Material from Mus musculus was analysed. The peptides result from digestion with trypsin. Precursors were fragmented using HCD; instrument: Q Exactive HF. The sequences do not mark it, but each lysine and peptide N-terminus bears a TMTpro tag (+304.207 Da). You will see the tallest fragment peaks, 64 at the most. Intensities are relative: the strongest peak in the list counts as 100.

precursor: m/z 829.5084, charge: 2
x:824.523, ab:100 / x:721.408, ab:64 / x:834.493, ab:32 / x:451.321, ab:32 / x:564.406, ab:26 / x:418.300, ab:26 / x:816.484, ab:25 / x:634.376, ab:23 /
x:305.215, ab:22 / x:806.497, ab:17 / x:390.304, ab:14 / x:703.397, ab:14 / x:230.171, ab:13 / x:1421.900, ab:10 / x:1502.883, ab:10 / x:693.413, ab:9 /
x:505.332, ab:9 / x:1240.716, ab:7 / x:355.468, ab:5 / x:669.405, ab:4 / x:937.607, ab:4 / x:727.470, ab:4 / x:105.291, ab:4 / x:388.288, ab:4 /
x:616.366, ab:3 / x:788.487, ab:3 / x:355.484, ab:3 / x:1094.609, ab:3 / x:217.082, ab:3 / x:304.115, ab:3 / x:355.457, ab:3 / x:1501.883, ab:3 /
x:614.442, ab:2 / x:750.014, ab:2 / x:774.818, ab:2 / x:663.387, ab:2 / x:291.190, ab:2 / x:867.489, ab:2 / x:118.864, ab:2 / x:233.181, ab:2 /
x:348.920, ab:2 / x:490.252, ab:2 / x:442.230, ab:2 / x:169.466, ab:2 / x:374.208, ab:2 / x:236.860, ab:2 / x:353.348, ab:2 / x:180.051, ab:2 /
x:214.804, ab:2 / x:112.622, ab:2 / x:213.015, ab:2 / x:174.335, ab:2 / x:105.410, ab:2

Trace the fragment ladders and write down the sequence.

Precursor (2+) at m/z 829.5084: neutral mass 1657.002 Da.

Start at 19.018 (water plus a proton) and follow the y series from the C-terminus:
y1 451.321: +432.303 = K(+304.21)
y2 564.406: +113.085 = L/I
y3 727.470: +163.064 = Y
y4 824.523: +97.053 = P
y5 937.607: +113.084 = L/I
y(n) 1240.716: +303.109 = residues not identified by this step
From the end of the y ladder to the whole peptide (MH+): 417.29 = L/I with the terminal +304.21

Reading from the N-terminal end, the b series starts at a proton (1.007):
b1 418.300: +417.293 = L/I with the terminal +304.21
b2 505.332: +87.032 = S
b3 634.376: +129.044 = E
b4 721.408: +87.032 = S
b5 834.493: +113.085 = L/I
b7 1094.609: +260.116 = tentatively L/I + M(+15.99), or P + Y, order unknown
The last b ion falls 545.39 short of MH+ minus water, which corresponds to tentatively K(+304.21) + L/I, order unknown

The peptide that matches is ISESIPYLK, with a calculated mass of 1656.995 Da. The steps do not tell L from I, so the letters chosen there are not shown by the ladders.

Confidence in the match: confident
Annotated peaks: int SE at 217.082; int SES at 304.115; cleaved tag at 305.215; int IPY at 374.208; a1 at 390.304; b1 at 418.300; y1 at 451.321; b2 at 505.332; y2 at 564.406; b3-H2O at 616.366; b3 at 634.376; a4 at 693.413; b4-H2O at 703.397; b4 at 721.408; y3 at 727.470; a5 at 806.497; b5-H2O at 816.484; y4 at 824.523; b5 at 834.493; y5 at 937.607; b7 at 1094.609; y8 at 1240.716